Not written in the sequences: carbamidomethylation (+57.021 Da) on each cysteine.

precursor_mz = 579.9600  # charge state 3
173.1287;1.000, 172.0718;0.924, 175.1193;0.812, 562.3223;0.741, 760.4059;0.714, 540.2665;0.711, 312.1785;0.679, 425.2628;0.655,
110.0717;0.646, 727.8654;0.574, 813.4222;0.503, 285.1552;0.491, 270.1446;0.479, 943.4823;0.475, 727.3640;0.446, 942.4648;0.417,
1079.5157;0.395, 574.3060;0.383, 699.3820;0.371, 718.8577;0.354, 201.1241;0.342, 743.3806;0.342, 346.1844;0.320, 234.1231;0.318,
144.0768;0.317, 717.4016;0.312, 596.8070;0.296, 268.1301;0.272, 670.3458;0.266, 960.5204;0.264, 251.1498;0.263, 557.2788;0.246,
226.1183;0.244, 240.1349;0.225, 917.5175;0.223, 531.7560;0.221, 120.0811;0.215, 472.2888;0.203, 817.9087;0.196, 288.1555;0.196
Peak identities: 175.1193 y1; 312.1785 y2; 425.2628 y3; 562.3223 y4; 699.3820 y5; 813.4222 y6; 942.4648 y7; 1079.5157 y8; 540.2665 y8++; 596.8070 y9++; 670.3458 y10++; 727.3640 y11++; 172.0718 b2; 285.1552 b3; 531.7560 y8-NH3++; 718.8577 y11-NH3++; 268.1301 b3-NH3; 144.0768 a2; 251.1498 internal LH; 110.0717 immonium H; 120.0811 immonium F; 727.8654 y11++ isotope
Best hit: NGINFLHENHHIHR (confidence 0.99)
PTMs: none
Monoisotopic mass: 1736.8608 Da
Error: -1.5 ppm
Matched intensity: 62%
Cleavages seen: 12 of 13
Taxon: Homo sapiens
Order not shown by the fragments: N1-G2

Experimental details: The sample derives from Homo sapiens. Peptide fragmentation: HCD.